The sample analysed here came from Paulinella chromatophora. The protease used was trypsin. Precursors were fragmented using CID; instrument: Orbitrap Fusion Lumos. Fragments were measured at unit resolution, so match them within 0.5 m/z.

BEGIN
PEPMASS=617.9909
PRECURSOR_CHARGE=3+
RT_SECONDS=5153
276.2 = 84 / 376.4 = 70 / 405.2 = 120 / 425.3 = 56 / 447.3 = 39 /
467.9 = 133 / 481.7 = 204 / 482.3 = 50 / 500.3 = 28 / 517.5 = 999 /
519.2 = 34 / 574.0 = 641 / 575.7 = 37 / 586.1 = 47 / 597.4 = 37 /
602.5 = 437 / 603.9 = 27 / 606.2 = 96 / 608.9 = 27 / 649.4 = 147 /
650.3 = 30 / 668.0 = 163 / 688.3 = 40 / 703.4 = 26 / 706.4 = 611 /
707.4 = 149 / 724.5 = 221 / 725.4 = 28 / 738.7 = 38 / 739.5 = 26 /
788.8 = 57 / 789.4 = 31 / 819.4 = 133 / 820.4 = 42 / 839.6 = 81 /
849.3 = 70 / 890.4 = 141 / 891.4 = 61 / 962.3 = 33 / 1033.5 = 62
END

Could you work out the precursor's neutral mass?
1850.951 Da. Working: subtract the proton mass 1.00728 from the m/z, then multiply by 3.

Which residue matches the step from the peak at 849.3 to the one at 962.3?
That is a gap of 113.0, so it matches leucine or isoleucine (L/I) (residue mass 113.1).

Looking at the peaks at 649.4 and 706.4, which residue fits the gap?
The difference is 57.0, which corresponds to glycine (G), residue mass 57.0.

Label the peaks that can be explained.
276.2,y2 +TR
405.2,y3 +E
649.4,y5 +MI
706.4,y6 +G
819.4,y7 +L
890.4,y8 +A
849.3,b6
962.3,b7 +I
481.7,b7(2+)
1033.5,b8 +A
517.5,b8(2+)
574.0,b9(2+) +L
602.5,b10(2+) +G
668.0,b11(2+) +M
724.5,b12(2+) +I
788.8,b13(2+) +E
839.6,b14(2+) +T
500.3,y4-H2O
688.3,y6-H2O
650.3,y5 isotope
707.4,y6 isotope
820.4,y7 isotope
891.4,y8 isotope

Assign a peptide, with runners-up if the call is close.
[TMT6plex]-ANETM[Oxidation]GIALGMIETR (99%)